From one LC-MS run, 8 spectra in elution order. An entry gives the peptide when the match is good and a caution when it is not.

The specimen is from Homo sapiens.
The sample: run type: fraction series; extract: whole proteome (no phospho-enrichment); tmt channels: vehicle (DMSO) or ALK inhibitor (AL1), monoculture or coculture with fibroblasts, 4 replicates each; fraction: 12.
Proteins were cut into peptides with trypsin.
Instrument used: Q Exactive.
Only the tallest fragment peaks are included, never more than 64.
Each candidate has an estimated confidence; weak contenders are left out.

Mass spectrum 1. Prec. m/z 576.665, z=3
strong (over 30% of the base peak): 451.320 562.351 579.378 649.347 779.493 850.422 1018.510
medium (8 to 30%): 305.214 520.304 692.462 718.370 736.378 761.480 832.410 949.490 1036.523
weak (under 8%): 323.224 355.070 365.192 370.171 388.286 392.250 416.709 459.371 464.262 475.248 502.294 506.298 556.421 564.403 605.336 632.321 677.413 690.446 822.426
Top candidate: [+304.2071]-SQESNVSIQK[+304.2071] [99%]
Ion assignments: 305.214 = intact tag, 392.250 = b1, 451.320 = y1, 502.294 = b2-18, 520.304 = b2, 562.351 = y2-17, 579.378 = y2, 632.321 = b3-17, 649.347 = b3, 692.462 = y3, 718.370 = b4-18, 736.378 = b4, 761.480 = y4-18, 779.493 = y4, 822.426 = a5, 832.410 = b5-18, 850.422 = b5, 949.490 = b6, 1018.510 = b7-18, 1036.523 = b7

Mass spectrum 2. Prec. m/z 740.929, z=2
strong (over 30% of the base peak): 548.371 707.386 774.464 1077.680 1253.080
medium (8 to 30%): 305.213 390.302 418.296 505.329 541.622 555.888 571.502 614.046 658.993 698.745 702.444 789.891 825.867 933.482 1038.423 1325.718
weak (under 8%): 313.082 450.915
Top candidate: [+304.2071]-LSSDPEPK[+304.2071] [95%]
Ion assignments: 305.213 = intact tag, 390.302 = a1, 418.296 = b1, 505.329 = b2, 548.371 = y2, 707.386 = b4, 774.464 = y4, 933.482 = b6

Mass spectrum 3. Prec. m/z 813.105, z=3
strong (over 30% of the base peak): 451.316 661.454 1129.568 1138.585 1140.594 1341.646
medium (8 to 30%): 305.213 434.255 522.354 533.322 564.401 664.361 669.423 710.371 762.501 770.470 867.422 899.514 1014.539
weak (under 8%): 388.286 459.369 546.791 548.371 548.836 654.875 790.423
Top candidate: [+304.2071]-EVMK[+304.2071]PDDDETFAK[+304.2071] [99%]
Ion assignments: 305.213 = intact tag, 434.255 = b1, 451.316 = y1, 522.354 = y2, 533.322 = b2, 548.836 = b4^2+, 654.875 = b6^2+, 664.361 = b3, 669.423 = y3, 770.470 = y4, 899.514 = y5, 1014.539 = y6, 1129.568 = y7, 1341.646 = y9

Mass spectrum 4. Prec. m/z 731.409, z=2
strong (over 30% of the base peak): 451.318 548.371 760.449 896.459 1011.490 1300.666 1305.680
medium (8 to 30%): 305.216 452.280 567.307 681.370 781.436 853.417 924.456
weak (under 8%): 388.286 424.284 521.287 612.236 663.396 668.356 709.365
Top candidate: [+304.2071]-FDTIDDK[+304.2071] [99%]
Ion assignments: 424.284 = a1, 451.318 = y1, 452.280 = b1, 567.307 = b2, 668.356 = b3, 681.370 = y3, 781.436 = b4, 896.459 = b5, 1011.490 = b6
Likely co-fragmented peptide: [+304.2071]-SESTSGATQFMPDPK[+304.2071]/3 at m/z 731.04, with 521.287 = b2, 548.371 = y2, 663.396 = y3, 709.365 = b4, 760.449 = y4, 853.417 = b6, 924.456 = b7

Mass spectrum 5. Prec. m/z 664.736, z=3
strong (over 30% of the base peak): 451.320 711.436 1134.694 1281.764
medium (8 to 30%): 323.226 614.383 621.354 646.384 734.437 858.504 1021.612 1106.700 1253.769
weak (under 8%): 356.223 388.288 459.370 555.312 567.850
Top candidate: [+304.2071]-LRYVANIFPYK[+304.2071] [65%]; [+304.2071]-LRYVANLFPYK[+304.2071] [30%]
Ion assignments for the first candidate: 356.223 = y3^2+, 451.320 = y1, 567.850 = b7^2+, 614.383 = y2, 711.436 = y3, 858.504 = y4, 1021.612 = b6, 1106.700 = a7, 1134.694 = b7, 1253.769 = a8, 1281.764 = b8

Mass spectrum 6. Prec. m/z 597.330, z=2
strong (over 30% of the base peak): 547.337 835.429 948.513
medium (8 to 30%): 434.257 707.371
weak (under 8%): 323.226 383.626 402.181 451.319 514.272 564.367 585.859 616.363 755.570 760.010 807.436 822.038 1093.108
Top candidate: [+304.2071]-EIC[+57.0215]QLLN [95%]
Ion assignments: 402.181 = internal IC[+57.0215]Q, 434.257 = b1, 547.337 = b2, 707.371 = b3, 807.436 = a4, 835.429 = b4, 948.513 = b5

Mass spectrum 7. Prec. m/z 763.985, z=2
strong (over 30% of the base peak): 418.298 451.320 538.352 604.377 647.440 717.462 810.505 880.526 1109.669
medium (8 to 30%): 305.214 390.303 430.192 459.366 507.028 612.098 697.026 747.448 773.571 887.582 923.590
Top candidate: [+304.2071]-LWIYPVK[+304.2071] [99%]
Ion assignments: 305.214 = intact tag, 390.303 = a1, 418.298 = b1, 451.320 = y1, 604.377 = b2, 647.440 = y3, 717.462 = b3, 810.505 = y4, 880.526 = b4, 923.590 = y5, 1109.669 = y6

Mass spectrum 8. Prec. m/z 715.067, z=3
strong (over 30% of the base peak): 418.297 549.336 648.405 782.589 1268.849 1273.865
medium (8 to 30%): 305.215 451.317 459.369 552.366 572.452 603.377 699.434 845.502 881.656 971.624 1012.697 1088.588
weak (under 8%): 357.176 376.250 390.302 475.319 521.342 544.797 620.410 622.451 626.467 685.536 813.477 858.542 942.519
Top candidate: [+304.2071]-AVQLENELENFTK[+304.2071] [99%]
Ion assignments: 305.215 = intact tag, 376.250 = b1, 451.317 = y1, 475.319 = b2, 552.366 = y2, 603.377 = b3, 699.434 = y3, 813.477 = y4, 845.502 = b5, 942.519 = y5, 1088.588 = b7